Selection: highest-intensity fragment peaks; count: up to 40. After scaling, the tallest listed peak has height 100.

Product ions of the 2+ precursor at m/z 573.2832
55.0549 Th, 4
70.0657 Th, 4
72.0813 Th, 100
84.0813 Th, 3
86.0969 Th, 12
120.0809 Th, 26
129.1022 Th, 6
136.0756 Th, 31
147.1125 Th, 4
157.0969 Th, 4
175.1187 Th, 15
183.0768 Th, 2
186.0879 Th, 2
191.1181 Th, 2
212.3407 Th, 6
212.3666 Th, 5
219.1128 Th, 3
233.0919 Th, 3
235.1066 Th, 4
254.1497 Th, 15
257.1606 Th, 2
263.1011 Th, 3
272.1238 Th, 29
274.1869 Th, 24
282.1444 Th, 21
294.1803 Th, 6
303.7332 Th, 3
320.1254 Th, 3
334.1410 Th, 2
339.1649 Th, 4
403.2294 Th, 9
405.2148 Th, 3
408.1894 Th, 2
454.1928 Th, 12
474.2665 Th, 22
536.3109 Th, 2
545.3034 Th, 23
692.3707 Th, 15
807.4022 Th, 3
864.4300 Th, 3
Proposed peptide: (pyro)-QAVGDFAAEVR (99%)
Error: +0.5 ppm | Explained intensity: 79% | Protein match: Large ribosomal subunit protein uL6 (rplF, A0ABN9YWA8) | Protein's organism: Fructobacillus tropaeoli | Precursor neutral mass: 1144.552 Da | Order taken from the database: Q1-A2
Identified fragments:
72.0813 immonium V
120.0809 immonium F
129.1022 VG-CO internal
157.0969 VG internal
175.1187 y1
183.0768 b2
191.1181 FA-CO internal
219.1128 FA internal
235.1066 DF-CO internal
254.1497 a3
257.1606 y2-NH3
263.1011 DF internal
272.1238 VGD internal
274.1869 y2
282.1444 b3
320.1254 GDF internal
334.1410 DFA internal
339.1649 b4
403.2294 y3
454.1928 b5
474.2665 y4
545.3034 y5
692.3707 y6
807.4022 y7

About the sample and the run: This sample is of Fructobacillus tropaeoli origin. The sample: strain: CRL 2034; material: cell-free extract; medium: MRSf; time: 24 h growth; extract: size-exclusion chromatography selenium peak fraction, trypsin digest. The digestion used trypsin. How were the spectra acquired? On Q Exactive HF, using HCD.